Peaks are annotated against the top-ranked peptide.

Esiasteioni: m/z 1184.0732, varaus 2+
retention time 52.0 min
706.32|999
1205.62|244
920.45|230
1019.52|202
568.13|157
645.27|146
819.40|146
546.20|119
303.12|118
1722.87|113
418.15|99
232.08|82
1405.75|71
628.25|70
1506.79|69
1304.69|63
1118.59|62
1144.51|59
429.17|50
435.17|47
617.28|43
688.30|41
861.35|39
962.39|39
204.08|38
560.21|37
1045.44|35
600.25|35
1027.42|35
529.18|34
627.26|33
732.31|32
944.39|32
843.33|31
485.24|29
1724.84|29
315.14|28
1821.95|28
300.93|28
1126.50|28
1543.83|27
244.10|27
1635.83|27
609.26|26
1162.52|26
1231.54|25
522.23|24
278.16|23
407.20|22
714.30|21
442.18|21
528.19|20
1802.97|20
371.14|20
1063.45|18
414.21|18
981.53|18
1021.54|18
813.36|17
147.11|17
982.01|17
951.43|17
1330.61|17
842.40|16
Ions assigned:
y1 +K 147.11
y2 +M 278.16
y3 +E 407.20
y4 +D 522.23
y5 +S 609.26
y6 +P 706.32
y7 +L 819.40
y8 +T 920.45
y9 +V 1019.52
y10 +V 1118.59
y11 +S 1205.62
y12 +V 1304.69
y13 +T 1405.75
y14 +T 1506.79
y15 +E 1635.83
y16 +S 1722.87
y17 +V 1821.95
b2 +C[Carbamidomethyl]A 232.08
b3 +A 303.12
b4 +D 418.15
b5 +Q 546.20
b6 +V 645.27
b7 +S 732.31
b8 +E 861.35
b9 +T 962.39
b10 +T 1063.45
b11 +V 1162.52
y6-H2O 688.30
b5-NH3 529.18
b6-H2O 627.26
b6-NH3 628.25
b7-H2O 714.30
b8-H2O 843.33
b9-H2O 944.39
b10-H2O 1045.44
b11-H2O 1144.51
b12-H2O 1231.54
b13-H2O 1330.61
a2 204.08
a6 617.28
internal DQ 244.10
internal ADQ 315.14
internal PSDE 429.17
internal PSDEM 560.21
Possible sequences:
* C[Carbamidomethyl]AADQVSETTVSVVTLPSDEMK (confidence 0.99)
Modifications: carbamidomethylation on C1 | Molecular formula: C97H163N25O39S2 | Calculated monoisotopic mass: 2366.0981 Da | Precursor mass error: +14.2 ppm | Precursor neutral mass: 2366.132 Da | Order taken from the database: C1-A2

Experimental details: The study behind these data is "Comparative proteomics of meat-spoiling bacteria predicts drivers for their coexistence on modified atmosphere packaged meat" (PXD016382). Conditions of this sample: material: bacterial cells; medium: meat simulation medium; time: exponential growth phase. Digestion was done with trypsin. Acquisition details: instrument Q Exactive HF-X, fragmentation HCD.